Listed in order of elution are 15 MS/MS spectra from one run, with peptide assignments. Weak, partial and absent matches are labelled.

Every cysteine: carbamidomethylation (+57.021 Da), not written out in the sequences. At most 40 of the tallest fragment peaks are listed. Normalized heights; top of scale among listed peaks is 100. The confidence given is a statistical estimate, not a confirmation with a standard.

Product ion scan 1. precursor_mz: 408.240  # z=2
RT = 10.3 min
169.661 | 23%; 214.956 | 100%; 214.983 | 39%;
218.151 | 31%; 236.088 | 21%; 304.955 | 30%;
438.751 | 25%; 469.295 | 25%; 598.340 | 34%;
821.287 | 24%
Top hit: none found

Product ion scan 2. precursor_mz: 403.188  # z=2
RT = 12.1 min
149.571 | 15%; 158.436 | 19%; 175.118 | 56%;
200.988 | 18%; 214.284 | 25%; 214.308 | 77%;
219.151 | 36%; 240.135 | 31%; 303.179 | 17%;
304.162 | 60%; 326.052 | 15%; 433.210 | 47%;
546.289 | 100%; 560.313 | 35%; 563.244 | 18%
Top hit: SVDAEER, 0.35; alternatively something else, 0.65
Marked peaks: [(175.118, "y1 +R"), (304.162, "y2 +E"), (433.210, "y3 +E")]

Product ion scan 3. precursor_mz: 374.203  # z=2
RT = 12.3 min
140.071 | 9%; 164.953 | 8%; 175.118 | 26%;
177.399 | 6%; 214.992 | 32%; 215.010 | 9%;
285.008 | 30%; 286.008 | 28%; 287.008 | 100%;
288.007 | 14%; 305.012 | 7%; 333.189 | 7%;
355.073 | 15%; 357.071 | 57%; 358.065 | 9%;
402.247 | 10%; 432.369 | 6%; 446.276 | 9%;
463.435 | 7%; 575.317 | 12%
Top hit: ATELASR, 0.85; alternatively something else, 0.15
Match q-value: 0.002 | Source protein: Translation initiation factor IF-2 (infB, P9WKK1) | Location: 766-772
Marked peaks: [(175.118, "y1 +R"), (333.189, "y3 +AS"), (446.276, "y4 +L"), (575.317, "y5 +E")]

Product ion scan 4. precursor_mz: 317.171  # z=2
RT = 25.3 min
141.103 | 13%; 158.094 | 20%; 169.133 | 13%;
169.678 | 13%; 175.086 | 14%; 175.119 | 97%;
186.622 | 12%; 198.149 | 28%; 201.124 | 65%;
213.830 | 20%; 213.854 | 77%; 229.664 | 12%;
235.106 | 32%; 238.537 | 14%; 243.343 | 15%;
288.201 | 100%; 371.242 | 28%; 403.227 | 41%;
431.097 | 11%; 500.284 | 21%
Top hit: not identified

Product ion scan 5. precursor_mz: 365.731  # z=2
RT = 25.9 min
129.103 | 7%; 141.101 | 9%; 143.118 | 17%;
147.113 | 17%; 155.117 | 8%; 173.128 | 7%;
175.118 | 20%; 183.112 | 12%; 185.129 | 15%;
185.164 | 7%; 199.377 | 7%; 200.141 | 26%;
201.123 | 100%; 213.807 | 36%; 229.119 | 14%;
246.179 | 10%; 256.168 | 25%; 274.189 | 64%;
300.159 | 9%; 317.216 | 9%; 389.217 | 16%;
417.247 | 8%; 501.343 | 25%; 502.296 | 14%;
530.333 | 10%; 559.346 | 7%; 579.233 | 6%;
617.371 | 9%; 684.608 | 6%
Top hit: not identified

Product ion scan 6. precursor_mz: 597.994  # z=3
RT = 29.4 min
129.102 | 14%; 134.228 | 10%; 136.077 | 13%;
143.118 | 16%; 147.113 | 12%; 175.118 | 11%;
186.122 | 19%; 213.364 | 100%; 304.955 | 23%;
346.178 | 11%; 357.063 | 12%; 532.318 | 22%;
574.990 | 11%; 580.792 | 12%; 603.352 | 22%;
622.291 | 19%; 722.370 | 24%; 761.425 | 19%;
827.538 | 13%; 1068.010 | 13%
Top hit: GILLHADPVDSAAATGRK, 0.60; alternatively something else, 0.40
Marked peaks: [(147.113, "y1 +K"), (532.318, "y5"), (603.352, "y6 +A"), (761.425, "y8 +SA"), (129.102, "y1-H2O"), (143.118, "a2")]

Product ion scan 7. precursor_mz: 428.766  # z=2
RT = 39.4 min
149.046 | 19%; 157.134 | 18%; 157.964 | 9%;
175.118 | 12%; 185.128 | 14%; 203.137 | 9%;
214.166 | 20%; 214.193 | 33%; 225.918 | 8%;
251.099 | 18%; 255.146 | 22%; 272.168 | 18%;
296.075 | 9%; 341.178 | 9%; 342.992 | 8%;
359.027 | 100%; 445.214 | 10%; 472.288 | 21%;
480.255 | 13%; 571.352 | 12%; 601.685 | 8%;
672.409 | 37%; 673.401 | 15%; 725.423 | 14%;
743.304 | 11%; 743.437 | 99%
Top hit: unassigned

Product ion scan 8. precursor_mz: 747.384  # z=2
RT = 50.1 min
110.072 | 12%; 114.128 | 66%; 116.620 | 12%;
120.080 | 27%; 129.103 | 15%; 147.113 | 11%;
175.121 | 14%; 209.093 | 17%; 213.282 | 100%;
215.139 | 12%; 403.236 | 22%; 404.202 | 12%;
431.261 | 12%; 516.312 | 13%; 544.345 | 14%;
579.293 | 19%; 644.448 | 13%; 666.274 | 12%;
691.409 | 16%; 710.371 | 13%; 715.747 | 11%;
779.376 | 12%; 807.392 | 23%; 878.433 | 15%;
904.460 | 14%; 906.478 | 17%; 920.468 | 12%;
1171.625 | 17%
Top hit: no reliable match

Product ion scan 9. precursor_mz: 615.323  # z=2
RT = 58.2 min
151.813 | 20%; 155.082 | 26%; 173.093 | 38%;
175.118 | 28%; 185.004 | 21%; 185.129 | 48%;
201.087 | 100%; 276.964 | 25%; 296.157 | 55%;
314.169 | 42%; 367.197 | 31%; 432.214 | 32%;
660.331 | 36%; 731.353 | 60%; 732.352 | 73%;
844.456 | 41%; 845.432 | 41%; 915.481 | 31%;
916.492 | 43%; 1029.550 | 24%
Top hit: not identified

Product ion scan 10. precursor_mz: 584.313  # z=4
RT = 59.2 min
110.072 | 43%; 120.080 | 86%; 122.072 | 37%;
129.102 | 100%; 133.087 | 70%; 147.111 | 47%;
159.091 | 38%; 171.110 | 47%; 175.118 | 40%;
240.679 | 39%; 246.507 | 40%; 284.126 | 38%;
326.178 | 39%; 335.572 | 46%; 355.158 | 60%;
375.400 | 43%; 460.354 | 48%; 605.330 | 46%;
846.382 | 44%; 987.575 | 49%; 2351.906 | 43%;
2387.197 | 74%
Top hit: no reliable match

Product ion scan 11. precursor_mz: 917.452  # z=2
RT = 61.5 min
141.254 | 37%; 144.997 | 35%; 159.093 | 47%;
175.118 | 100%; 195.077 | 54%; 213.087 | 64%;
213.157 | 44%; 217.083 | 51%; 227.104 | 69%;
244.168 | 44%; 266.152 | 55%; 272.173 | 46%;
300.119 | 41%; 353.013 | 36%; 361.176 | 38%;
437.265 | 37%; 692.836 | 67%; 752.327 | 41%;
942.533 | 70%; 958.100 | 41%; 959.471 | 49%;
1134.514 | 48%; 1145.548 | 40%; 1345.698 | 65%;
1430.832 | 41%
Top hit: unknown

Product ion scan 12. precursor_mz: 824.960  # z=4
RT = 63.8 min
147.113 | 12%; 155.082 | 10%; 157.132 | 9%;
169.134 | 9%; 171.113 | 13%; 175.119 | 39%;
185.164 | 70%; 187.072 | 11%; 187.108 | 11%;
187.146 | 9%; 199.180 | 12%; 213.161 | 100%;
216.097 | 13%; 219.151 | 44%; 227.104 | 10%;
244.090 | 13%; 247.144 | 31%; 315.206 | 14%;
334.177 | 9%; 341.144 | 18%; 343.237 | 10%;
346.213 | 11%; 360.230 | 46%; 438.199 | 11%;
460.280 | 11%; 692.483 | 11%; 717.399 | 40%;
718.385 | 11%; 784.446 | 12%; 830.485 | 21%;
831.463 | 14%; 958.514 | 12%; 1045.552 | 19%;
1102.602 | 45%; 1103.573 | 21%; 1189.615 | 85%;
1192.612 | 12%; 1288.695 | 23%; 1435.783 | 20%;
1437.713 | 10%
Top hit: unassigned

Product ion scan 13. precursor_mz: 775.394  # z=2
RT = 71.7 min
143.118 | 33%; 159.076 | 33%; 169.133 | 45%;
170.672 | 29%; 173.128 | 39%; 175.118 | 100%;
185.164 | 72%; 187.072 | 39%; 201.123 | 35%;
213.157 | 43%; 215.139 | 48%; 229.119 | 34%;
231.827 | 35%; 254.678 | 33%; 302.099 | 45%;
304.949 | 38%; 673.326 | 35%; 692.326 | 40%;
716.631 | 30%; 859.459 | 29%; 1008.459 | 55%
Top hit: not identified

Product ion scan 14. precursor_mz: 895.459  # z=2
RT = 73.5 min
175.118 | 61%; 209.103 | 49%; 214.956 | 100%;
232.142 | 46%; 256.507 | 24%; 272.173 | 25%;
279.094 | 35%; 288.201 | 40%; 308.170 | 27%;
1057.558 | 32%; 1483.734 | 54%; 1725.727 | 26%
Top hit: DYIGQGVAAGAELVVDGR, 0.60; alternatively something else, 0.40
Marked peaks: [(175.118, "y1 +R"), (232.142, "y2 +G"), (1057.558, "y11"), (279.094, "b2 +DY")]

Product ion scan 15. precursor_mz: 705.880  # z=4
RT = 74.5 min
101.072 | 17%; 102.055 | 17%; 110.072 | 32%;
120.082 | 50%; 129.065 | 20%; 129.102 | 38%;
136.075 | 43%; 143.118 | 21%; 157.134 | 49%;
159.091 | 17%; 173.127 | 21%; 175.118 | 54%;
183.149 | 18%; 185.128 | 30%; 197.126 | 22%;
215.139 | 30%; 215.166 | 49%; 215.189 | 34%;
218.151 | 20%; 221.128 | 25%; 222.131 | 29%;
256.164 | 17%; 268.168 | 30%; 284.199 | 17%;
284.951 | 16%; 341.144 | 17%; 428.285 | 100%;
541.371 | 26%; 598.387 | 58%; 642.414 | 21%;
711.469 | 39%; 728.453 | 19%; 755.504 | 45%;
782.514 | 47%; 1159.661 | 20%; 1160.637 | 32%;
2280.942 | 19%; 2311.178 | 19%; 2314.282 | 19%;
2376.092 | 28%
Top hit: not identified

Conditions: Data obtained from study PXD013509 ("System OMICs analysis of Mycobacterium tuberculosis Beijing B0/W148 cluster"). Biological source: Mycobacterium tuberculosis. Conditions of this sample: material: cells; medium: Middlebrook 7H9 with OADC; extract: whole-cell lysate, in-gel trypsin digest. Protein digestion was performed with trypsin. Analysis was carried out on Q Exactive.